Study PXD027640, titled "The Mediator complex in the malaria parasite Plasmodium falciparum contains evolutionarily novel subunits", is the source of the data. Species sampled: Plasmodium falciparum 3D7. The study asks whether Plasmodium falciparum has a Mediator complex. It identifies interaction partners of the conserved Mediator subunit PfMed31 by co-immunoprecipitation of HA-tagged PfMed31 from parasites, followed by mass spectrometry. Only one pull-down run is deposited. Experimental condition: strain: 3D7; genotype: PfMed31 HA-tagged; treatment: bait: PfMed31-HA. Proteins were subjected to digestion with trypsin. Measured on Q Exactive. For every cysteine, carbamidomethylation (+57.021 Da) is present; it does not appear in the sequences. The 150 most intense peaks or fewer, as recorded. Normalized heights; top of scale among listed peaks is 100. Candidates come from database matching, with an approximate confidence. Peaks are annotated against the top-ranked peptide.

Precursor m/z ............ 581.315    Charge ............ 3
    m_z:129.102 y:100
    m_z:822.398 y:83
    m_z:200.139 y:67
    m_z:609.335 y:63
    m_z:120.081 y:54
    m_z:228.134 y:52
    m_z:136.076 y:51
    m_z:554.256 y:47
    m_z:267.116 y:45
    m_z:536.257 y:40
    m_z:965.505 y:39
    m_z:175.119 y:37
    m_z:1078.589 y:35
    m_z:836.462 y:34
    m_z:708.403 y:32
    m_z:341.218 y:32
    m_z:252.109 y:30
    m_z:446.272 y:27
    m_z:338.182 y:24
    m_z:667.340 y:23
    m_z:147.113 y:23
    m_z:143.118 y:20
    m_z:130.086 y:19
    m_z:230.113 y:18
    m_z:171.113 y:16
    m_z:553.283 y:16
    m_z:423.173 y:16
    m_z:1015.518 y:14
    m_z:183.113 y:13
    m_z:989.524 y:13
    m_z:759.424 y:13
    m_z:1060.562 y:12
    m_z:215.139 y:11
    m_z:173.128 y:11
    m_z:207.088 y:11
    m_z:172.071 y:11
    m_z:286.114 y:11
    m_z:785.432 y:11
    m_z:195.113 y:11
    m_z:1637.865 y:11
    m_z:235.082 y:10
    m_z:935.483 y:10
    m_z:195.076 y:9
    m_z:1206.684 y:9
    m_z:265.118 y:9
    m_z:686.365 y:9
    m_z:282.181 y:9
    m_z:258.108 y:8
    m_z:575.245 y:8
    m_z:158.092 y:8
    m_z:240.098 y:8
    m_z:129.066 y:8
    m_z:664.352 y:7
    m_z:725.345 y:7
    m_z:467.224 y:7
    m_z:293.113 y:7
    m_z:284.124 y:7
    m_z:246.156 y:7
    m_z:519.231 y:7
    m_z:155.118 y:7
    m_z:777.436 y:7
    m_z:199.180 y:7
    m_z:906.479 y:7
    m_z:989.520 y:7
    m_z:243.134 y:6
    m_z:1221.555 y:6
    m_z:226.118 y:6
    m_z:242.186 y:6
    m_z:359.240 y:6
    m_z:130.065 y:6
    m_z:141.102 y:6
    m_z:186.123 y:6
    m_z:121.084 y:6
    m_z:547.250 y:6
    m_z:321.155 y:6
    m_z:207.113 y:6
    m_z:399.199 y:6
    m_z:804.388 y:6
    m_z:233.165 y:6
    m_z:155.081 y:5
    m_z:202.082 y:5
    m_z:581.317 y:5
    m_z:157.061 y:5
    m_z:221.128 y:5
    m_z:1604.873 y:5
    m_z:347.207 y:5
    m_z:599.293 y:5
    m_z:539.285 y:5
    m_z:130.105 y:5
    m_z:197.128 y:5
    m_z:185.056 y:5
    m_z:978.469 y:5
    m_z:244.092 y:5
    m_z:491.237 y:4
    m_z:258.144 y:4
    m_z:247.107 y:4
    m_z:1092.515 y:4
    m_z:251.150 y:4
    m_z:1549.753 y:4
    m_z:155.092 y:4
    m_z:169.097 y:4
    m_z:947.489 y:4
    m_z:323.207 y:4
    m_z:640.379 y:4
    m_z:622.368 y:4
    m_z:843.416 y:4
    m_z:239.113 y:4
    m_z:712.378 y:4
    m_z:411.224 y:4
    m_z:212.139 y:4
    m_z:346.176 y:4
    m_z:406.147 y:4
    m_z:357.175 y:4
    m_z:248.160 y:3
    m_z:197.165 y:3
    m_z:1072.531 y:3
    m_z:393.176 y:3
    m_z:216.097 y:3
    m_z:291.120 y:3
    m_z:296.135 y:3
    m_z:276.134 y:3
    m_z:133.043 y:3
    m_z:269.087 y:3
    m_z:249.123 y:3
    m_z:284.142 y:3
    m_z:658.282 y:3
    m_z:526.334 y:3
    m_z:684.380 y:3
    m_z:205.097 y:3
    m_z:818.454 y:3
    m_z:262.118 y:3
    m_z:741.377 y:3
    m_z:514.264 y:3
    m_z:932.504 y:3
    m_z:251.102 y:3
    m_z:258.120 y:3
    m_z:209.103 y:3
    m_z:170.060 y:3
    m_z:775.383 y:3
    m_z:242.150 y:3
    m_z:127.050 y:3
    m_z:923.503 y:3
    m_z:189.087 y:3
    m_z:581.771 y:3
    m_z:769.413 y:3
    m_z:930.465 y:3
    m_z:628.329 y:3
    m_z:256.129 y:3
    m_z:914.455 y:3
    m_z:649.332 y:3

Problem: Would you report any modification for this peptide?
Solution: The answer is no.

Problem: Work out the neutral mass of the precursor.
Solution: 1740.923 Da. Working: subtract the proton mass 1.00728 from the m/z, then multiply by 3.

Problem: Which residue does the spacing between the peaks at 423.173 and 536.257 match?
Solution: Gap of 113.084 observed, consistent with residue mass 113.084 for leucine or isoleucine (L/I).

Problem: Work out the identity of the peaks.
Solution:
  175.12 y1 +R
  246.16 y2 +A
  359.24 y3 +I
  446.27 y4 +S
  609.34 y5 +Y
  708.40 y6 +V
  836.46 y7 +Q
  965.51 y8 +E
  1078.59 y9 +L
  1206.68 y10 +K
  1604.87 y14
  252.11 b2 +HN
  423.17 b4 +GN
  536.26 b5 +L
  664.35 b6 +K
  777.44 b7 +L
  906.48 b8 +E
  158.09 y1-NH3
  818.45 y7-H2O
  947.49 y8-H2O
  235.08 b2-NH3
  291.12 b3-H2O
  406.15 b4-NH3
  519.23 b5-NH3
  759.42 b7-H2O
  581.32 precursor+++
  286.11 internal NGN
  357.18 internal EQV
  399.20 internal NGNL
  136.08 imm. Y

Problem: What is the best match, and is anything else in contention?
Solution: HNGNLKLEQVYSIAR
Chance of being right: 0.99

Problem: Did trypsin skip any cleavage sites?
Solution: Cleavage was missed after K6, for a total of 1.

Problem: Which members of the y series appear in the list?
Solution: y1, y2, y3, y4, y5, y6, y7, y8, y9, y10 and y14.

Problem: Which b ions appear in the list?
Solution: b2, b4, b5, b6, b7 and b8.

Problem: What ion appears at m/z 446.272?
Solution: m/z 446.272 corresponds to y4, i.e. the last 4 residues (SIAR), charge 1+.